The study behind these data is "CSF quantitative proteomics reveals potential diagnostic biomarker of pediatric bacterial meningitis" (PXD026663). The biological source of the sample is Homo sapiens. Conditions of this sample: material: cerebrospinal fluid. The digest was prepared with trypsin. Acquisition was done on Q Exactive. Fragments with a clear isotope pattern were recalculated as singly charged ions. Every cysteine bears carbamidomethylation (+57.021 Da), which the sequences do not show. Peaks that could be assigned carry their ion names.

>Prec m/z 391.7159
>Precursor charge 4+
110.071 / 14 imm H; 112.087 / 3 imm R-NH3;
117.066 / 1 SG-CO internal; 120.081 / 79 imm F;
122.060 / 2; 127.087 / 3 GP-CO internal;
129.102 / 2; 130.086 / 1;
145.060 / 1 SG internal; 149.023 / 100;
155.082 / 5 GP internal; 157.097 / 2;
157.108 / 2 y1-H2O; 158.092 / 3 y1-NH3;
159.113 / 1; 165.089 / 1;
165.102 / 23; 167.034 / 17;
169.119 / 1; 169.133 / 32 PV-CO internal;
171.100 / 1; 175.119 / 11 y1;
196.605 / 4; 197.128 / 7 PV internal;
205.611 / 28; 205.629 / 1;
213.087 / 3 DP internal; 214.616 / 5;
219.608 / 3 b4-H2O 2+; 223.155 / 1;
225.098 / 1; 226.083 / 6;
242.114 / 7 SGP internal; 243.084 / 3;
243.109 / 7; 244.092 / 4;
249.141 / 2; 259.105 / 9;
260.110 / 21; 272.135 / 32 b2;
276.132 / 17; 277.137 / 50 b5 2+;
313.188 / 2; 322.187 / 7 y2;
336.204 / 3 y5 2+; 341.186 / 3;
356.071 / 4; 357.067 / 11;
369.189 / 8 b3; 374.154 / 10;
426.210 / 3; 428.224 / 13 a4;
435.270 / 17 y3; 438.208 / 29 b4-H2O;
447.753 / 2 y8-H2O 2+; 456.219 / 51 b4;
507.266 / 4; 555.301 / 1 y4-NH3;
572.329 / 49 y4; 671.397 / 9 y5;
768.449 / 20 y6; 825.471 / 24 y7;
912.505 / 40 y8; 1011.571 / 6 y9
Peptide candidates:
  RDPSPVSGPVHLFR (confident, 99%)
Modified residues: none
Chemical formula: C70H110N22O19
Calculated monoisotopic mass: 1562.8318 Da
Explained intensity: 64%
Source protein: N-acetylglucosamine-1-phosphotransferase subunit gamma (GNPTG, Q9UJJ9)
Residues: 53-66
Observed mass: 1562.834 Da
Residues the ladder does not order: R1-D2